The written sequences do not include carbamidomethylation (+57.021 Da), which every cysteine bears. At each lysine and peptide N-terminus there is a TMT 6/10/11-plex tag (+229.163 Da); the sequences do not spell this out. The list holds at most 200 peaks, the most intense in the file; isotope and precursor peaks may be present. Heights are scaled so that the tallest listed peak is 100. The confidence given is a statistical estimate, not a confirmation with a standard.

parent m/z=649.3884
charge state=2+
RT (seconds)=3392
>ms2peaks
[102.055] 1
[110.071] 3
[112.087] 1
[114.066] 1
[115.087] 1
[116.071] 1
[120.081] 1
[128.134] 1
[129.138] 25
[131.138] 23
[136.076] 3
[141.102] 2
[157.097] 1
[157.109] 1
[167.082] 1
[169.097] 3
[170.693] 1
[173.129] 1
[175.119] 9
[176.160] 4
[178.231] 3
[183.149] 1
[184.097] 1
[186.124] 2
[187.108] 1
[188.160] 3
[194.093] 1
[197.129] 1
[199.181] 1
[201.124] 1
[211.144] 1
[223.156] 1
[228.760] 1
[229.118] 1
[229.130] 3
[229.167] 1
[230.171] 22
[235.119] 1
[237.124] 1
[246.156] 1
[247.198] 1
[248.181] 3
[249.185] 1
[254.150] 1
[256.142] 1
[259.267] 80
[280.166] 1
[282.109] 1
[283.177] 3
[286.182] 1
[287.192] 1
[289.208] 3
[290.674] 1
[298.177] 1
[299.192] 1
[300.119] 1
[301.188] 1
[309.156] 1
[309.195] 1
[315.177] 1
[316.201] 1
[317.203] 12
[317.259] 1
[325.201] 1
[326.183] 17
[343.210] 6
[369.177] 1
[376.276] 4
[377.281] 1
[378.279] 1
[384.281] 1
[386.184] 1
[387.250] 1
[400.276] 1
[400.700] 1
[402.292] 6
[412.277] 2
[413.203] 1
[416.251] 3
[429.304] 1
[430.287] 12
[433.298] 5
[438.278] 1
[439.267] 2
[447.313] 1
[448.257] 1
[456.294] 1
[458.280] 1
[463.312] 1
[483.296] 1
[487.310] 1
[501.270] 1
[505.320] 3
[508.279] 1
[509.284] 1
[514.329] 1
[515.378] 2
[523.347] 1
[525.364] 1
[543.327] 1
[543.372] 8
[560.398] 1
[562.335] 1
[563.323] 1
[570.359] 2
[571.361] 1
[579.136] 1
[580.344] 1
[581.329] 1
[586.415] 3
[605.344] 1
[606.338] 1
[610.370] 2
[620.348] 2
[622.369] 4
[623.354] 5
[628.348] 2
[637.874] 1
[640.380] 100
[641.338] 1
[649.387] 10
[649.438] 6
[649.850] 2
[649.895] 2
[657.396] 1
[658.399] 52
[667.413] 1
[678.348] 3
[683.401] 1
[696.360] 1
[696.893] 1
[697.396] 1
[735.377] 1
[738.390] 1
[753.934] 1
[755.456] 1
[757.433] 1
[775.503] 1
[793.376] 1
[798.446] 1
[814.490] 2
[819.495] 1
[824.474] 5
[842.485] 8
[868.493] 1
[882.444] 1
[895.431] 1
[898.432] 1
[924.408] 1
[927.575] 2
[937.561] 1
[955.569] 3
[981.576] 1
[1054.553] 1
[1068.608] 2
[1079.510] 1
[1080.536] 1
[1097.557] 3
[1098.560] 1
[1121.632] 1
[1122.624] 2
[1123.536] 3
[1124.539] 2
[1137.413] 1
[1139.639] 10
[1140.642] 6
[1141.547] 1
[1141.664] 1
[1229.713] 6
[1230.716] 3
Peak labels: y1+ = 175.119 | y2+ = 246.156 | y3+ = 343.210 | y4+ = 456.294 | y5+ = 543.327 | y6+ = 640.380 | y8+ = 868.493 | y9+ = 981.576 | b1+ = 317.203 | b2+ = 430.287 | b3+ = 543.372 | b4+ = 658.399 | b5+ = 755.456 | b6+ = 842.485 | b7+ = 955.569 | y1-H2O+ = 157.109 | y2-NH3+ = 229.130 | y3-H2O+ = 325.201 | y3-NH3+ = 326.183 | y4-NH3+ = 439.267 | y6-H2O+ = 622.369 | y6-NH3+ = 623.354 | b2-H2O+ = 412.277 | b3-H2O+ = 525.364 | b6-H2O+ = 824.474 | b7-H2O+ = 937.561 | a1+ = 289.208 | a2+ = 402.292 | a3+ = 515.378 | a6+ = 814.490 | a7+ = 927.575 | precursor++ = 649.387 | internal PA-CO = 141.102 | internal PA = 169.097 | internal SL-CO = 173.129 | internal LP-CO = 183.149 | internal SL = 201.124 | internal LP = 211.144 | internal LD = 229.118 | internal PSL-H2O = 280.166 | internal DPS-H2O = 282.109 | internal PSL = 298.177 | internal DPS = 300.119 | internal LDPS = 413.203 | R-NH3 immonium = 112.087 | intact tag = 230.171 | reporter ion = 128.134 | reporter ion = 129.138 | reporter ion = 131.138
Peptide candidates:
* SILDPSLPAR: 0.65
* SLLDPSLPAR: 0.30
These differ only by I and L, which have the same mass.

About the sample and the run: The analysed material came from Bacillus subtilis PY79. Recorded for this sample: strain: PY79; material: mature spores; extract: high pH reversed-phase peptide fraction; fraction: 4. Peptides were generated by digestion with trypsin. Instrument of acquisition: Orbitrap Fusion.